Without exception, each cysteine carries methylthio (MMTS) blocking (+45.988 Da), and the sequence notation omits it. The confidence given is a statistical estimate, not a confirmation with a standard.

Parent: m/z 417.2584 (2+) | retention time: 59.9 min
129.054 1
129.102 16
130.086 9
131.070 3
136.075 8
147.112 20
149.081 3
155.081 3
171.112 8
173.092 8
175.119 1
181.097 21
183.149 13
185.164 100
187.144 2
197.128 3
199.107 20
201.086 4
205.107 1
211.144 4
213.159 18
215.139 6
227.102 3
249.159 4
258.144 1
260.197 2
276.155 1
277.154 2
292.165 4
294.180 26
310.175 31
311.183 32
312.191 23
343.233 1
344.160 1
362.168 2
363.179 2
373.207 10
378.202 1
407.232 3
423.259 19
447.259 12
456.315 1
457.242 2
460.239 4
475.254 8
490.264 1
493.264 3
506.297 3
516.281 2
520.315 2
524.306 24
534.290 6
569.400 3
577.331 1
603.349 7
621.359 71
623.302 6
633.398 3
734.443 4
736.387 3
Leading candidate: VLPTLYK (prob. 0.99)
Modifications: none | Formula: C41H68N8O10 | Precursor mass error: -4.3 ppm | Share of listed intensity explained: 84% | Backbone bonds with an ion: 6 of 6 | Measured neutral mass: 832.502 Da
Interpreted peaks: 129.102 y1-H2O | 130.086 y1-NH3 | 136.075 imm Y | 147.112 y1 | 171.112 internal PT-CO | 181.097 internal PT-H2O | 183.149 internal LP-CO | 185.164 a2 | 187.144 internal TL-CO | 197.128 internal TL-H2O | 199.107 internal PT | 211.144 internal LP | 213.159 b2 | 215.139 internal TL | 249.159 internal LY-CO | 277.154 internal LY | 292.165 y2-H2O | 294.180 internal LPT-H2O | 310.175 y2 | 311.183 y5++ | 312.191 internal LPT | 378.202 internal TLY | 423.259 y3 | 475.254 internal PTLY | 506.297 y4-H2O | 524.306 y4 | 603.349 y5-H2O | 621.359 y5 | 734.443 y6

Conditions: Species of origin: Marchantia polymorpha. The sample was digested using trypsin. MS/MS on Orbitrap Exploris 480, fragmentation by HCD.